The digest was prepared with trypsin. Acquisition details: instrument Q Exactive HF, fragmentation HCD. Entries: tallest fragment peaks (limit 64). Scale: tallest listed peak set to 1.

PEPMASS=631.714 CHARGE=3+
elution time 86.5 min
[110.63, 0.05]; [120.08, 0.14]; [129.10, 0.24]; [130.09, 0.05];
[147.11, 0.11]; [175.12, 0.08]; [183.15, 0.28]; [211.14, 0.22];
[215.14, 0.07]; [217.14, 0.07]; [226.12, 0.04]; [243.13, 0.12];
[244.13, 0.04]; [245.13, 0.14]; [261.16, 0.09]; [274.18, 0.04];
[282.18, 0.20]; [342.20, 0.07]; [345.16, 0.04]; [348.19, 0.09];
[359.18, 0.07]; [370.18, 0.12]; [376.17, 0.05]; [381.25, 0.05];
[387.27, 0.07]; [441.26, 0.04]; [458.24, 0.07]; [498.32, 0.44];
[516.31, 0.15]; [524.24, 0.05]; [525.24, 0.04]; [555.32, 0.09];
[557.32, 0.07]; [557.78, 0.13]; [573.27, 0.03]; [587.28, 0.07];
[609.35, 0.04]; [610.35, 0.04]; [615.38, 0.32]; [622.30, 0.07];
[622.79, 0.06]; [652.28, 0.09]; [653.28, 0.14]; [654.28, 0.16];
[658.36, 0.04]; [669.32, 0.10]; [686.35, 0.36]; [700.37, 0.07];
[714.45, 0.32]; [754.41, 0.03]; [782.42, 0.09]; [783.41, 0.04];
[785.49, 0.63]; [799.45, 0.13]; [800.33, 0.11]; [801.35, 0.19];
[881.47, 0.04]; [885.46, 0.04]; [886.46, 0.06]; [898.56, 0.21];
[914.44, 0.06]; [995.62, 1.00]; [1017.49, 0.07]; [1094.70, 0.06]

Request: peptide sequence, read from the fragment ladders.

The precursor sits at m/z 631.714 with charge 3+, so the neutral mass is 1892.120 Da.

y series, reading in from the C-terminus, initial value water plus a proton (19.018):
y1 175.12: +156.10 = R
y2 274.18: +99.06 = V
y3 387.27: +113.09 = L/I
y4 516.31: +129.04 = E
y5 615.38: +99.07 = V
y6 714.45: +99.07 = V
y7 785.49: +71.04 = A
y8 898.56: +113.07 = L/I
y9 995.62: +97.06 = P
y10 1094.70: +99.08 = V
Difference between MH+ and the last y ion: 798.43 = unidentified residues

With a proton (1.007) as the starting point, the b ladder from the N-terminus reads:
b2 243.13: +242.12 = possibly E + L/I, or K + N
b3 342.20: +99.07 = V
b? 686.35: +344.15 = unidentified residues

From b 686.35, y 1094.70 and the neutral mass: 113.08 = L/I

So far the sequence reads {242.12}V{344.15}LVPLAVVELVR, with masses in place of the unread parts. Each L may be isoleucine.

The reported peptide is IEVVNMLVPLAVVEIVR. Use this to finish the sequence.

242.12 Da is IE, whose residues add up to 242.127.
344.15 Da is VNM, whose residues add up to 344.152.
The peptide's calculated mass is 1892.117 Da.

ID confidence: 99%
Peak identities: [(175.12, "y(1)"), (274.18, "y(2)"), (387.27, "y(3)"), (516.31, "y(4)"), (615.38, "y(5)"), (714.45, "y(6)"), (785.49, "y(7)"), (898.56, "y(8)"), (995.62, "y(9)"), (498.32, "y(9)++"), (1094.70, "y(10)"), (243.13, "b(2)"), (342.20, "b(3)"), (686.35, "b(6)"), (669.32, "b(6)-NH3"), (782.42, "b(7)-NH3"), (881.47, "b(8)-NH3"), (215.14, "a(2)"), (658.36, "a(6)"), (183.15, "int. PL-CO"), (211.14, "int. PL"), (282.18, "int. PLA"), (345.16, "int. VNM"), (359.18, "int. NML"), (381.25, "int. VPLA"), (458.24, "int. VNML")]